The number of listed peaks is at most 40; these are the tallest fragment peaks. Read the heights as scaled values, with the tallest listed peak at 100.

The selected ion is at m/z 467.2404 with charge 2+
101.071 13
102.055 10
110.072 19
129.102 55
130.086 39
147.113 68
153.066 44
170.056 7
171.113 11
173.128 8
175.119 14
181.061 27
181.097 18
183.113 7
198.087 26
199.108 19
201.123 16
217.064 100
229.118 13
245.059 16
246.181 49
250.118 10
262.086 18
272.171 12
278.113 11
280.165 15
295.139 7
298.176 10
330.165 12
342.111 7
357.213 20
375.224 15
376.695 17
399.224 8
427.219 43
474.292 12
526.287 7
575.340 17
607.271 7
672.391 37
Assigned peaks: immonium E at 102.055 | y1-H2O at 129.102 | y1-NH3 at 130.086 | y1 at 147.113 | b2-CH4SO at 198.087 | b2-NH3 at 245.059 | y2 at 246.181 | b2 at 262.086 | int PTV-H2O at 280.165 | b3-CH4SO at 295.139 | int PTV at 298.176 | int TVE at 330.165 | b3-NH3 at 342.111 | y3-H2O at 357.213 | y3 at 375.224 | int PTVE at 427.219 | y4 at 474.292 | int PTVEV at 526.287 | y5 at 575.340 | y6 at 672.391
Peptide candidates:
  M[Oxidation]NPTVEVK (99%)
Backbone bonds with an ion: 6 of 7 | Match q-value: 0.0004 | Protein's organism: Equus caballus | Order taken from the database: M1-N2

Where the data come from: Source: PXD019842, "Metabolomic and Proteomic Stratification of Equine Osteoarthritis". The material is from Equus caballus. The sample: material: synovial fluid; extract: ProteoMiner depleted. Enzyme: trypsin. The peptides were measured on Q Exactive.